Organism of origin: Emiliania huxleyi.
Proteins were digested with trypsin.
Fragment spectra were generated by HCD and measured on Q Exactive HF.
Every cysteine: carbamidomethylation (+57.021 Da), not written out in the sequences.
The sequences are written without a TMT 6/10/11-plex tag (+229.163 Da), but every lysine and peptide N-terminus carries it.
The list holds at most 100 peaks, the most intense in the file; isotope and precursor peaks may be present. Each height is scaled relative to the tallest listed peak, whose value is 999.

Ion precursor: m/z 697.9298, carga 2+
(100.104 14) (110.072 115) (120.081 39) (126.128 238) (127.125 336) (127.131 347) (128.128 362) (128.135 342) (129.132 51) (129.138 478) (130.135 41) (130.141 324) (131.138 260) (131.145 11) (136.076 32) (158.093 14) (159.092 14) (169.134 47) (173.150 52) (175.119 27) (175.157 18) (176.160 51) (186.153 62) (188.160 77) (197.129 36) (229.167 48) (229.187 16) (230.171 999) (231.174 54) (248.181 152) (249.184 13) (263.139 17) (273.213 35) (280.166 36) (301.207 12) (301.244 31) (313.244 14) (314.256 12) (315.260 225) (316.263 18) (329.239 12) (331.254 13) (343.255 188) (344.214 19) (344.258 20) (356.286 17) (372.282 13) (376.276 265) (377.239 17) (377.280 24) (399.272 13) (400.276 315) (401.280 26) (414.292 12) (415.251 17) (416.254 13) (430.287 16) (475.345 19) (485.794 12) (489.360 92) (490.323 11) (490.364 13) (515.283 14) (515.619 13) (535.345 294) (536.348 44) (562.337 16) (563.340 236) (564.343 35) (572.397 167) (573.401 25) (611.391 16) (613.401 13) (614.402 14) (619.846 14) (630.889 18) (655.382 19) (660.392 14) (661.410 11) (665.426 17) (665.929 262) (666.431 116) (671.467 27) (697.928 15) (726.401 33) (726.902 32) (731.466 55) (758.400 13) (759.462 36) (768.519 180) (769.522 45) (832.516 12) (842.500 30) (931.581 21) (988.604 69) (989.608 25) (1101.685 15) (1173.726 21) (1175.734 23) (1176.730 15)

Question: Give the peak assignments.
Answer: y_1+ (376.276) | y_2+ (489.360) | y_5+ (832.516) | b_1+ (343.255) | b_2+ (400.276) | b_3+ (563.340) | b_4+ (660.392) | b_5+ (759.462) | y_3-CH4SO+ (572.397) | y_4-CH4SO+ (671.467) | y_5-CH4SO+ (768.519) | y_6-CH4SO+ (931.581) | y_7-CH4SO+ (988.604) | b_6-CH4SO+ (842.500) | a_1+ (315.260) | a_2+ (372.282) | a_3+ (535.345) | a_5+ (731.466) | precursor-CH4SO++ (665.929) | precursor++ (697.928) | imm. Y (136.076) | intact tag (230.171) | reporter ion (126.128) | reporter ion (127.125) | reporter ion (127.131) | reporter ion (128.128) | reporter ion (128.135) | reporter ion (129.132) | reporter ion (129.138) | reporter ion (130.135) | reporter ion (130.141) | reporter ion (131.138) | reporter ion (131.145) | intact tag 13C (231.174) | a_1+ 13C (316.263) | b_1+ 13C (344.258) | y_1+ 13C (377.280) | b_2+ 13C (401.280) | y_2+ 13C (490.364) | a_3+ 13C (536.348) | b_3+ 13C (564.343) | y_3-CH4SO+ 13C (573.401) | precursor-CH4SO++ 13C (666.431) | y_5-CH4SO+ 13C (769.522) | y_7-CH4SO+ 13C (989.608)

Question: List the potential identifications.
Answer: IGYPVM[Oxidation]LK (confidence 0.98)

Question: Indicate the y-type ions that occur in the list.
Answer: y1, y2 and y5.

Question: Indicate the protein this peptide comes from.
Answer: Acetyl-CoA carboxylase (EHUX00137_LOCUS42096, A0A7S3X210), residues 286 to 293.

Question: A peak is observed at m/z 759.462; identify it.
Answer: m/z: 759.462 | Ion: b_5+ | Description: the first 5 residues (IGYPV), charge 1+